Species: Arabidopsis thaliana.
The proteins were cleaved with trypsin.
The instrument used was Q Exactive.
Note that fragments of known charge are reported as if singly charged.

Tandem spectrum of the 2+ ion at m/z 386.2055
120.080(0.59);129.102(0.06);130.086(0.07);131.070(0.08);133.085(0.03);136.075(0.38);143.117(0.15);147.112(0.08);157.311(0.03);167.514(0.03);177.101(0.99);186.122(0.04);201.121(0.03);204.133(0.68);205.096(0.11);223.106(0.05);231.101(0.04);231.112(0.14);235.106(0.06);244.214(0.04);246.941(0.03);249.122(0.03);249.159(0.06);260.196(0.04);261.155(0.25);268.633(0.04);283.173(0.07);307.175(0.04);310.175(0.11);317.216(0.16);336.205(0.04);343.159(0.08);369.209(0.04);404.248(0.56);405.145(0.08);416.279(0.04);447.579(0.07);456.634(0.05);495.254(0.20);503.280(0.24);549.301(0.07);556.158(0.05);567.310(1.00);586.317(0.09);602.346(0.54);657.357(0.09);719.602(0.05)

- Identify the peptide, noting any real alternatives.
  1. GFYSIGK | 99%

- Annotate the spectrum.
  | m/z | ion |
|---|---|
| 567.310 | y5 |
| 177.101 | a2 |
| 204.133 | y2 |
| 120.080 | immonium F |
| 404.248 | y4 |
| 136.075 | immonium Y |
| 317.216 | y3 |
| 205.096 | b2 |
| 147.112 | y1 |
| 549.301 | y5-H2O |
| 130.086 | y1-NH3 |
| 129.102 | y1-H2O |
| 186.122 | y2-H2O |
| 201.121 | SI internal |

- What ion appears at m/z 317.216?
  mz=317.216; ion=y3; description=the last 3 residues (IGK), charge 1+

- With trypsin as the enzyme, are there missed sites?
  The peptide contains none.

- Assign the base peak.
  For m/z 567.310, the assignment is y5: the last 5 residues (YSIGK), charge 1+.

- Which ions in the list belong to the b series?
  b2.